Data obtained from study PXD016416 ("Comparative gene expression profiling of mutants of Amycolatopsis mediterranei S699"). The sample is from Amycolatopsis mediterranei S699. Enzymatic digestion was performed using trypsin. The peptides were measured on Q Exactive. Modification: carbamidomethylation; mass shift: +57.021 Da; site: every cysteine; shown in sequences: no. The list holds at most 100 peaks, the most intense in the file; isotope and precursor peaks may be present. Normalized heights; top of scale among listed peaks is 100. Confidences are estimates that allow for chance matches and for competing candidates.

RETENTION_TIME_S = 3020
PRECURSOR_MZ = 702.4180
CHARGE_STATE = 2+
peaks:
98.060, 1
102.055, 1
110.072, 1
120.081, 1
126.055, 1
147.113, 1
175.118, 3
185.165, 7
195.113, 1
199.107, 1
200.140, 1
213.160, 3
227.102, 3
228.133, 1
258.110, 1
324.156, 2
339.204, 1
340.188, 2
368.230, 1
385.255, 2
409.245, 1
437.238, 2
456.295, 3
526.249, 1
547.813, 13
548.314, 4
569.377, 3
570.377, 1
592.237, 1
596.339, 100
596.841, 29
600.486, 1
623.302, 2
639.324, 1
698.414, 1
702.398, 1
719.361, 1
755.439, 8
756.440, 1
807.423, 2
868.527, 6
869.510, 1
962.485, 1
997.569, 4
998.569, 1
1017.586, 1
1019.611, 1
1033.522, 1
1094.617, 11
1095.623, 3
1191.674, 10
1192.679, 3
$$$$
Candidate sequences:
#1 VIPPELGELAPLR	secure, 99%
Formula: C65H110N16O18
Calculated mass: 1402.8184 Da
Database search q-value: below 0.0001
Observed mass: 1402.821 Da
Stretches of unproven order: V1-I2, P11-L12
Peak assignments: 175.118 -> y1, 385.255 -> y3, 456.295 -> y4, 569.377 -> y5, 698.414 -> y6, 755.439 -> y7, 868.527 -> y8, 997.569 -> y9, 1094.617 -> y10, 547.813 -> y10^2, 1191.674 -> y11, 596.339 -> y11^2, 213.160 -> b2, 368.230 -> y3-17, 185.165 -> a2, 195.113 -> int PP, 199.107 -> int PE-28, 227.102 -> int PE, 324.156 -> int PPE, 340.188 -> int PEL, 437.238 -> int IPPE, 526.249 -> int PELGE, 623.302 -> int PPELGE, 102.055 -> immonium E, 548.314 -> y10^2 isotope, 570.377 -> y5 isotope, 596.841 -> y11^2 isotope, 756.440 -> y7 isotope, 998.569 -> y9 isotope, 1095.623 -> y10 isotope, 1192.679 -> y11 isotope